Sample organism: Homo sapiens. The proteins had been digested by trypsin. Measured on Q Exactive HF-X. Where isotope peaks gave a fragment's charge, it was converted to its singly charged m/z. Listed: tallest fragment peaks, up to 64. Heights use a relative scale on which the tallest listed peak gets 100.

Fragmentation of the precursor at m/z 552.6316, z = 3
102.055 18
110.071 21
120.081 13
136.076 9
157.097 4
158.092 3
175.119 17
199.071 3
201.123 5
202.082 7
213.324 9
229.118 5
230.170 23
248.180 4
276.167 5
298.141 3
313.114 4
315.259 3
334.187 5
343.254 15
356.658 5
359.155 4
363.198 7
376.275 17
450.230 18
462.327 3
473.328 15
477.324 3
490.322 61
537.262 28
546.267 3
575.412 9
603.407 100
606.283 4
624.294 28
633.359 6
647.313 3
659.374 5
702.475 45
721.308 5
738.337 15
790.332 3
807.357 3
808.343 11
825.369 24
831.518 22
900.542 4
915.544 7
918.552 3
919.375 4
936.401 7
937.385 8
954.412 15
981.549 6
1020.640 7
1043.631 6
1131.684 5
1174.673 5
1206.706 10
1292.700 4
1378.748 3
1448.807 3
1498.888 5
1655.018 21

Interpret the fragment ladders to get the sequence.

The precursor at m/z 552.6316 with charge 3+ has a neutral mass of 1654.873 Da.

Reading the y ions from the C-terminus, with water plus a proton (19.018) as the start:
y1 175.119: +156.101 = R
y2 276.167: +101.048 = T
y3 363.198: +87.031 = S
y4 450.230: +87.032 = S
y5 537.262: +87.032 = S
y6 624.294: +87.032 = S
y7 738.337: +114.043 = N
y8 825.369: +87.032 = S
y9 954.412: +129.043 = E
MH+ - last y ion: 701.47 = a gap, left open

b ions in order from the N-terminus, measured from a proton (1.007):
b1 343.254: +342.247 = L/I with the terminal +229.16
b2 490.322: +147.068 = F
b3 603.407: +113.085 = L/I
b4 702.475: +99.068 = V
b5 831.518: +129.043 = E
b6 918.552: +87.034 = S

The assignment is (+229.16)-LFIVESNSSSSTR, and calculation gives its mass as 1654.873 Da. The masses do not tell L from I, so that choice is not read from the ladders.

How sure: very strong, 99%
Fragment ions: [(175.119, "y1"), (276.167, "y2"), (363.198, "y3"), (450.230, "y4"), (537.262, "y5"), (624.294, "y6"), (738.337, "y7"), (825.369, "y8"), (954.412, "y9"), (343.254, "b1"), (490.322, "b2"), (603.407, "b3"), (702.475, "b4"), (831.518, "b5"), (918.552, "b6"), (158.092, "y1-NH3"), (606.283, "y6-H2O"), (721.308, "y7-NH3"), (807.357, "y8-H2O"), (808.343, "y8-NH3"), (936.401, "y9-H2O"), (937.385, "y9-NH3"), (900.542, "b6-H2O"), (315.259, "a1"), (462.327, "a2"), (575.412, "a3"), (201.123, "int VE-CO"), (202.082, "int SN"), (229.118, "int VE"), (102.055, "immonium E"), (120.081, "immonium F"), (230.170, "whole tag")]